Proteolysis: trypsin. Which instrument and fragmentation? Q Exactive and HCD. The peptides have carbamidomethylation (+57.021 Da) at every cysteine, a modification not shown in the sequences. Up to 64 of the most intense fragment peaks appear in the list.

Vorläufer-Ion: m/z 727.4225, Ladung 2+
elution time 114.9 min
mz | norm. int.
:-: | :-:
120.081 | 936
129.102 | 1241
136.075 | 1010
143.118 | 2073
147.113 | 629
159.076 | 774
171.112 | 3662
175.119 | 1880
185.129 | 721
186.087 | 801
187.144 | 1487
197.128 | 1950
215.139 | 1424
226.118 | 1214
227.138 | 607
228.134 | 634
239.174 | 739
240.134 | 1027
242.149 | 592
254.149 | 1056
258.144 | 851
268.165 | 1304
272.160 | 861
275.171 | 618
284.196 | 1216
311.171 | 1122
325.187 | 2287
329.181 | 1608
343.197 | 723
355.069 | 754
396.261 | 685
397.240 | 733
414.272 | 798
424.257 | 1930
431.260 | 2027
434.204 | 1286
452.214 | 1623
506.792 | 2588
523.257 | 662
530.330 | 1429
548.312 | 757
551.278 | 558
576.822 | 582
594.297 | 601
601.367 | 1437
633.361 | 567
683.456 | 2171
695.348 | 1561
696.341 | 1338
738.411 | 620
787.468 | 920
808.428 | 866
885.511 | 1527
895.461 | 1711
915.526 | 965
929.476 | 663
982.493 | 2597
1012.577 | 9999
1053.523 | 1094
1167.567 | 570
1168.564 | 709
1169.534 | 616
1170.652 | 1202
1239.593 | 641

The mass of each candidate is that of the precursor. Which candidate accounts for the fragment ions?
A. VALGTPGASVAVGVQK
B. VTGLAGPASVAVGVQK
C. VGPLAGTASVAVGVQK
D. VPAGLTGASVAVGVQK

Option A.

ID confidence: 99%
Peak annotations:
y11	1012.577
b2	171.112
y11^2+	506.792
a2	143.118
y4	431.260
b5-H2O	424.257
int. ASVA	329.181
y6	601.367
y5	530.330
y1-H2O	129.102
b3	284.196
int. PGA	226.118
y13	1170.652
int. LGT-H2O	254.149
y10	915.526
y8	787.468
int. LGT	272.160
y2-NH3	258.144
y12-H2O^2+	548.312
int. ALGT	343.197
int. AVG	228.134
y1	147.113
y2	275.171
int. ALG	242.149
y13-H2O^2+	576.822
y14-H2O^2+	633.361